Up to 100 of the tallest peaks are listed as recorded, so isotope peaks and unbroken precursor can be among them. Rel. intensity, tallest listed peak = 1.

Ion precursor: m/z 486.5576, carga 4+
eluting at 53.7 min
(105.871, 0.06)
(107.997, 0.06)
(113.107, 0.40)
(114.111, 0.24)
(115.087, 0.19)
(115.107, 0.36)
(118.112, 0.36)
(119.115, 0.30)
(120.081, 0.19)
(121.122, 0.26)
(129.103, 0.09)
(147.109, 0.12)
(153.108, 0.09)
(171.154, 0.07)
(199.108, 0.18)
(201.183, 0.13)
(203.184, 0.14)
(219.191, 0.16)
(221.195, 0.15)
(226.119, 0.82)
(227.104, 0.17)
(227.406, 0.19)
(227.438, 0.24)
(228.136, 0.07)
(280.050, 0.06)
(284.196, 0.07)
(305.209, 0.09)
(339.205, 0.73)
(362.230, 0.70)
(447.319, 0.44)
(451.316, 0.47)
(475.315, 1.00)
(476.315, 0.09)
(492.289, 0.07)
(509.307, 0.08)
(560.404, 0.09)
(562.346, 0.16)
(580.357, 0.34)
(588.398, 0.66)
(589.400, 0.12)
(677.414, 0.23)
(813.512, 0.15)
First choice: [+304.2054]-GLIPQLIGVAPEK[+304.2054] (low) or [+304.2054]-GLLPQLLGVAPEK[+304.2054] (low)
Leucine and isoleucine cannot be told apart here.
Annotation (top candidate): 475.315 b2, 226.119 internal PQ, 339.205 y3++, 362.230 b1, 588.398 b3, 451.316 y1, 447.319 a2, 113.107 tag reporter, 115.107 tag reporter, 118.112 tag reporter, 580.357 y2, 119.115 tag reporter, 121.122 tag reporter, 114.111 tag reporter, 677.414 y3, 562.346 y2-H2O, 813.512 b5, 589.400 b3 13C, 476.315 b2 13C, 560.404 a3, 305.209 cleaved tag, 509.307 y7++, 284.196 internal LIG

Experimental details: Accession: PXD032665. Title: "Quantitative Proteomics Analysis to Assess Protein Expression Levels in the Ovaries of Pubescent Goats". The analysed material came from Capra hircus. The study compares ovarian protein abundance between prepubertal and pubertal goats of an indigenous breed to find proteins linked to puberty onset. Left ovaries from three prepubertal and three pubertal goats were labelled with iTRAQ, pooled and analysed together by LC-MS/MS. Sample conditions: strain: Anhui white goat; material: ovary; itraq mix: prepubertal and pubertal ovaries. The protease used was trypsin. The peptides were measured on Q Exactive HF.